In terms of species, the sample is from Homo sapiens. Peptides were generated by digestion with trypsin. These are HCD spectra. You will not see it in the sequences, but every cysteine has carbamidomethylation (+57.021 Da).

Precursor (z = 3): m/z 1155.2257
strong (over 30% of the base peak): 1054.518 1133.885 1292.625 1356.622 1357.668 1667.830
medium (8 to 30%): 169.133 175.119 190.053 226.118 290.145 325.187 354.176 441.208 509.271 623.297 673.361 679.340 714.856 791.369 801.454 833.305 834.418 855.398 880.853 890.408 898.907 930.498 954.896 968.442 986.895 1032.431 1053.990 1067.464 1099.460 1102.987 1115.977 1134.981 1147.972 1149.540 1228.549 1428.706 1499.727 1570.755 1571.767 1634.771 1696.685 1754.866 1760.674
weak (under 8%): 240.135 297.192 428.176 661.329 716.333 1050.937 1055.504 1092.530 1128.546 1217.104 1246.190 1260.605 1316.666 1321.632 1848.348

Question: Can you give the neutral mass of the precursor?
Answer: With 1.00728 as the proton mass, (m/z − 1.00728) × 3 = 3462.655 Da.

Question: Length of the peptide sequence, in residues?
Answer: Length: 33 residues.

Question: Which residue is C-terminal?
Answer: It is arginine (R).

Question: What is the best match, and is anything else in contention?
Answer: {"(ac)-M(ox)EEGGRDKAPVQPQQSPAAAPGGTDEKPSGKER": 0.99}

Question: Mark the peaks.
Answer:
1357.668: y13
1054.518: y21++
1667.830: y17
1292.625: b12-CH4SO
1356.622: b12
1133.885: p-CH4SO+++
930.498: y8
679.340: y13++
1428.706: y14
834.418: y17++
673.361: y6
1754.866: y18
1032.431: b9
354.176: int. QPQ
898.907: b16++
175.119: y1
801.454: y7
1149.540: p-NH3+++
968.442: b9-CH4SO
226.118: int. QP
1053.990: b20++
190.053: b1
441.208: int. PQQS
1228.549: b11
325.187: int. PVQ
833.305: b7
855.398: b15++
890.408: b16-NH3++
1499.727: y15
791.369: b14++
714.856: y14++
428.176: int. PGGTD
297.192: int. KAP
1260.605: y12
240.135: int. PAA

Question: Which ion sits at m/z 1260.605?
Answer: m/z 1260.605 corresponds to y12, i.e. the last 12 residues (GGTDEKPSGKER), charge 1+.